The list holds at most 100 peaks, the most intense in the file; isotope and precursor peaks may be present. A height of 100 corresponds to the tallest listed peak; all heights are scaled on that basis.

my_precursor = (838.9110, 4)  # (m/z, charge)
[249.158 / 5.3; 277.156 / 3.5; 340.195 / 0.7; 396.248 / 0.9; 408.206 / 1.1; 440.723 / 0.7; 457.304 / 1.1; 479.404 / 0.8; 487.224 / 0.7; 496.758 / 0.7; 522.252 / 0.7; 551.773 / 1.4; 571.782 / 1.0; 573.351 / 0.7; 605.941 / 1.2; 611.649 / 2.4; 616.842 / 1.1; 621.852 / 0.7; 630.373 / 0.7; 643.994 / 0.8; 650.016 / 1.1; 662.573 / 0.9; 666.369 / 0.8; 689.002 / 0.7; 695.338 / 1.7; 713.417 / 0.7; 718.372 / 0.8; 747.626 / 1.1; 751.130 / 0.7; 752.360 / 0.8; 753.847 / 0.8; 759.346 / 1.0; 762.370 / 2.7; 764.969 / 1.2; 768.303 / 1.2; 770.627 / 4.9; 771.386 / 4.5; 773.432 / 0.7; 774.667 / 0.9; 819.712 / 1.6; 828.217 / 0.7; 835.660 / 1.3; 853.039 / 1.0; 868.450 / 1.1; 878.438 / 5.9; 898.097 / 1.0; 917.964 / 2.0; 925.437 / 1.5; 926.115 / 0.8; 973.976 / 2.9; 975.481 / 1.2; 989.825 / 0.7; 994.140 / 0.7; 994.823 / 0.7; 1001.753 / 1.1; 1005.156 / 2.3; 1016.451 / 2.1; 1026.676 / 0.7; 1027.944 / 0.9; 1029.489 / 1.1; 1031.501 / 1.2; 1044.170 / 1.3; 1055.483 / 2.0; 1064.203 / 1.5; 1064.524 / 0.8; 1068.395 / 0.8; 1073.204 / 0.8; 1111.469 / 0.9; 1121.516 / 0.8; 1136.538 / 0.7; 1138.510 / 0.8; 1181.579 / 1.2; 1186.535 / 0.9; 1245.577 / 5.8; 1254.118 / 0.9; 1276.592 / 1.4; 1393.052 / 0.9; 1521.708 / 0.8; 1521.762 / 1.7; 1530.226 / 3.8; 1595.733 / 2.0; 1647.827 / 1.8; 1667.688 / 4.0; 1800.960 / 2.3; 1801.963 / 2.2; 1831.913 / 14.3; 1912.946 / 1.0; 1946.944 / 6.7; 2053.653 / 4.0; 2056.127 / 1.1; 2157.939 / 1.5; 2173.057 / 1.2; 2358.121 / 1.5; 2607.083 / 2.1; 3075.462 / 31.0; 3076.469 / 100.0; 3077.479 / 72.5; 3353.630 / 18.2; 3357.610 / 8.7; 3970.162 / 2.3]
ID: YLPELM[Oxidation]AEKDSLDPSFTHAM[Oxidation]QLLTAEIEK 0.60
Annotated peaks:
249.158	a2
277.156	b2
695.338	b12-NH3++
973.976	y17++
1521.708	b13
1530.226	b27-H2O++
1647.827	y14
1831.913	y16
1946.944	y17
3076.469	y27
3077.479	y27 isotope

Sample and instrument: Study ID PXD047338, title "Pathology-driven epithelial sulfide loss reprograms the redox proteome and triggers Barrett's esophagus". Sampled organism(s): Homo sapiens. Recorded for this sample: material: esophageal biopsy. Digestion: trypsin. Run on timsTOF Pro 2.